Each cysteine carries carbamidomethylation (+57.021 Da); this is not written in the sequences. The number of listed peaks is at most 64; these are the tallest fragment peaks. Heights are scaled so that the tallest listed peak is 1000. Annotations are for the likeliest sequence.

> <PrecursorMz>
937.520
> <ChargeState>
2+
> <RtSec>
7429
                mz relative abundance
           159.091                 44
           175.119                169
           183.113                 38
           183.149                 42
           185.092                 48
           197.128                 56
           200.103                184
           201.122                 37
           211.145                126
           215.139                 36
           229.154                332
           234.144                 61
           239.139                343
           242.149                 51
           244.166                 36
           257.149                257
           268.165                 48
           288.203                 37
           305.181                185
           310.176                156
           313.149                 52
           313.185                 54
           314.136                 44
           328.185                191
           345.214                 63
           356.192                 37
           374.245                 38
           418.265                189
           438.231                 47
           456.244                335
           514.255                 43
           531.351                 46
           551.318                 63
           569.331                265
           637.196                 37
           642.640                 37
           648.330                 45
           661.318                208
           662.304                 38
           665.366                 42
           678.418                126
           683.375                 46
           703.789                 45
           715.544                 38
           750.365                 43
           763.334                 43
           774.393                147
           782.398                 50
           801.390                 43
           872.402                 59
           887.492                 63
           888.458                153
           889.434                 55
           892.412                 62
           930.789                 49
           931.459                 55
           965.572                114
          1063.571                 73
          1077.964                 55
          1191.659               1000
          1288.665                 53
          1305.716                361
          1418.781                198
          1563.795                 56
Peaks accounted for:
* 234.144 = y2 +SK
* 305.181 = y3 +A
* 418.265 = y4 +I
* 531.351 = y5 +I
* 678.418 = y6 +F
* 965.572 = y9 +SSL
* 1191.659 = y11 +PE
* 1305.716 = y12 +N
* 1418.781 = y13 +L
* 257.149 = b2 +[+42.0106]-TL
* 328.185 = b3 +A
* 456.244 = b4 +Q
* 569.331 = b5 +L
* 683.375 = b6 +N
* 1288.665 = y12-17
* 239.139 = b2-18
* 310.176 = b3-18
* 438.231 = b4-18
* 551.318 = b5-18
* 665.366 = b6-18
* 229.154 = a2
* 183.113 = int(SL-18)
* 200.103 = int(AQ)
* 201.122 = int(SL)
* 242.149 = int(QL)
* 313.185 = int(LAQ)
* 314.136 = int(PES)
* 356.192 = int(QLN)
* 374.245 = int(LFI)
* 661.318 = int(PESSLF)
Peptide matches:
1) [+42.0106]-TLAQLNPESSLFIIASK | 99%
Calculated monoisotopic mass: 1873.0197 Da
Share of listed intensity explained: 71%
Bonds covered: 11 of 16
Protein: Glucose-6-phosphate isomerase (GPI, P06744)
Protein positions: 195-211
Neutral mass: 1873.025 Da
Stretches of unproven order: T1-L2, P7-E8, S9-L11, S16-K17

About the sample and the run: Taxon: Homo sapiens. Conditions of this sample: material: monocyte culture supernatant (secretome); method: SDS-PAGE in-gel digest, nanoLC-MS/MS Q Exactive HCD, label-free. The protein sample was treated with trypsin for digestion. The spectra were recorded with HCD fragmentation.